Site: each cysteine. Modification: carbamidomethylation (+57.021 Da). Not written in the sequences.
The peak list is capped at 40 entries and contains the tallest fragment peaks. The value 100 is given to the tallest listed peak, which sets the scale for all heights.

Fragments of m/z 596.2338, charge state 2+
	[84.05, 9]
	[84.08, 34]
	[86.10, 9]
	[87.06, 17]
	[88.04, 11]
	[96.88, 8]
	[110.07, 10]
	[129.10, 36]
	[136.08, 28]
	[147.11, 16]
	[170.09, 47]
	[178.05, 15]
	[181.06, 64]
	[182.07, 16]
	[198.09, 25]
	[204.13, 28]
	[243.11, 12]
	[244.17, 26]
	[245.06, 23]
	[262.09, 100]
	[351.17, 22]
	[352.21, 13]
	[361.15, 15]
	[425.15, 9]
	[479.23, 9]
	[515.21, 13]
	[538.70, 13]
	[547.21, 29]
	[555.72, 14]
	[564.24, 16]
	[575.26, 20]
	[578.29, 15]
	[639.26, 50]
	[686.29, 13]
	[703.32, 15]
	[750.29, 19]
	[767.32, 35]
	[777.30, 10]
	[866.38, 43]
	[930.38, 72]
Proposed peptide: NM(ox)YQCQM(ox)GK
How sure: 99%
PTMs: oxidation on M2 and oxidation on M7 | Molecular formula: C46H74N14O17S3 | Calculated monoisotopic mass: 1190.4519 Da | Precursor mass error: +1.0 ppm | Share of listed intensity explained: 66% | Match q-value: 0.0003 | Source protein: DNA-directed RNA polymerase I subunit RPA135 (RPA135, P22138) | Precursor neutral mass: 1190.453 Da
What each peak is: 147.11 (y1), 204.13 (y2), 351.17 (y3), 479.23 (y4), 639.26 (y5), 767.32 (y6), 930.38 (y7), 262.09 (b2), 425.15 (b3), 129.10 (y1-H2O), 575.26 (y5-CH4SO), 703.32 (y6-CH4SO), 750.29 (y6-NH3), 866.38 (y7-CH4SO), 198.09 (b2-CH4SO), 245.06 (b2-NH3), 361.15 (b3-CH4SO), 777.30 (b6-CH4SO), 87.06 (a1), 564.24 (prec-CH4SO++), 84.05 (imm(Q-NH3)), 84.08 (imm(K-NH3)), 136.08 (imm(Y))

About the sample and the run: The origin of the sample is Saccharomyces cerevisiae. Conditions of this sample: treatment: anti-FLAG pull-down (bait Xrn1-FLAG); extract: SDS-PAGE in-gel tryptic digest. Proteins were cut into peptides with trypsin. Fragmentation: HCD; instrument: Q Exactive.